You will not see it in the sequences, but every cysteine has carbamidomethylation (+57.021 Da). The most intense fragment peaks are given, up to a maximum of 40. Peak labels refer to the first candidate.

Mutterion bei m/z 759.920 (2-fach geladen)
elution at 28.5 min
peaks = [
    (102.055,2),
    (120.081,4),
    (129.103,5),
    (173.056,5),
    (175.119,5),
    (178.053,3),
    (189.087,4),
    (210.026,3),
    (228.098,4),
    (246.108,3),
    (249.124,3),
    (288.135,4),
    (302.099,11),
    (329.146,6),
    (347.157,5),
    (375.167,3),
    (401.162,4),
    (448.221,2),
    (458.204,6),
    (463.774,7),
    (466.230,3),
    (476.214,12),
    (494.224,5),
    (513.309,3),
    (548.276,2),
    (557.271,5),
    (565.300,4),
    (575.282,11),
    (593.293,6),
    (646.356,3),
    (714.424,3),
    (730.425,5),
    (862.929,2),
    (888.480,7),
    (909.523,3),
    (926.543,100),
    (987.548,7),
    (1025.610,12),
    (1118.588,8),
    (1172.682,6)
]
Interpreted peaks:
* 175.12 = y1
* 730.43 = y6
* 926.54 = y8
* 463.77 = y8++
* 1025.61 = y9
* 513.31 = y9++
* 1172.68 = y10
* 189.09 = b2
* 246.11 = b3
* 347.16 = b4
* 494.22 = b5
* 593.29 = b6
* 909.52 = y8-NH3
* 228.10 = b3-H2O
* 329.15 = b4-H2O
* 476.21 = b5-H2O
* 575.28 = b6-H2O
* 466.23 = a5
* 565.30 = a6
* 249.12 = internal TF
* 102.06 = imm E
* 120.08 = imm F
Proposed peptide: TSGTFVPVANELKR
Confidence: 0.99
Other possibilities: none found
Chemical formula: C67H111N19O21; Cleavages seen: 7 of 13; From protein: Unconventional myosin-Id (MYO1D, O94832); Residues: 837-850; Species: Homo sapiens; Residues the ladder does not order: T1-S2, P7-V8, A9-K13

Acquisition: Source organism: Homo sapiens. The study maps the p130Cas interactome in human umbilical vein endothelial cells and how it changes over time after VEGF stimulation. Cells overexpressing wild-type p130Cas or a non-phosphorylatable 15F mutant were stimulated with VEGF for 0, 10, 30 or 60 min, and p130Cas immunoprecipitates were analysed by label-free LC-MS/MS. Isotype-matched IgG control immunoprecipitates served as background controls, with three biological replicates each in technical duplicate. Experimental condition: strain: HUVEC; material: endothelial cell lysate immunoprecipitate; treatment: untreated; time: 0 min; method: nanoLC-MS/MS Q Exactive, label-free DDA. Fragmentation: HCD.